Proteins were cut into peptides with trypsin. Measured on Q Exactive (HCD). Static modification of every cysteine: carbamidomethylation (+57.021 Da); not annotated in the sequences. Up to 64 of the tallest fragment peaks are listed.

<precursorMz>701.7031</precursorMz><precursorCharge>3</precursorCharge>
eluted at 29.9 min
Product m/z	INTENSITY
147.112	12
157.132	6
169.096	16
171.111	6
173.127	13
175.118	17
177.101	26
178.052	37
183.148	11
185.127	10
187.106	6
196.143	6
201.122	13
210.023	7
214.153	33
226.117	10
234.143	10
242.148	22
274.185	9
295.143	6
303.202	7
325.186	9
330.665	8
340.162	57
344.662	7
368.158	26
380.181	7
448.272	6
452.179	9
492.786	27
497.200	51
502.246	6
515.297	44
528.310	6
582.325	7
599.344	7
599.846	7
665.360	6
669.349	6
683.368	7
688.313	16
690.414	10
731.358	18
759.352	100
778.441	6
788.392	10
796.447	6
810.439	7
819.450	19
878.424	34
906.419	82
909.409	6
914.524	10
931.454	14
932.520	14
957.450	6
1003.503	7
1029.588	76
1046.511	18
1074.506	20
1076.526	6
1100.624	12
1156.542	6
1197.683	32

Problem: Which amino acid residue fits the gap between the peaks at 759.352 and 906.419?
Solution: Peak-to-peak difference 147.067; matches phenylalanine (F), residue mass 147.068.

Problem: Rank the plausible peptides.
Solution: CRVNSAAFPAPIEK[Glutaryl]TISK - 0.90

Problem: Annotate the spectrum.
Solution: {"147.112": "y1+", "169.096": "internal-PA", "173.127": "internal-IS-CO", "201.122": "internal-IS", "234.143": "y2+", "344.662": "b6++", "380.181": "b7++", "448.272": "y4+", "502.246": "b9++", "515.297": "y8++", "599.344": "y10++", "599.846": "y10++ iso1", "688.313": "b6+", "690.414": "y5+", "731.358": "a7+", "759.352": "b7+", "796.447": "internal-PIEK[Glutaryl]TI", "819.450": "y6+", "878.424": "a8+", "906.419": "b8+", "914.524": "y7-H2O+", "932.520": "y7+", "1029.588": "y8+", "1046.511": "a10+", "1074.506": "b10+", "1100.624": "y9+", "1197.683": "y10+"}

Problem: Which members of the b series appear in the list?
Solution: b6, b7, b8, b9 and b10.

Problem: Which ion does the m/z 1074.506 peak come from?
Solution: The signal at m/z 1074.506 is annotated b10+: the first 10 residues (CRVNSAAFPA), charge 1+.

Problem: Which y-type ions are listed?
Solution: y1, y2, y4, y5, y6, y7, y8, y9 and y10.

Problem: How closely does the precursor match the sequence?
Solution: The calculated m/z equals 701.7016; accordingly, the error equals +2.1 ppm.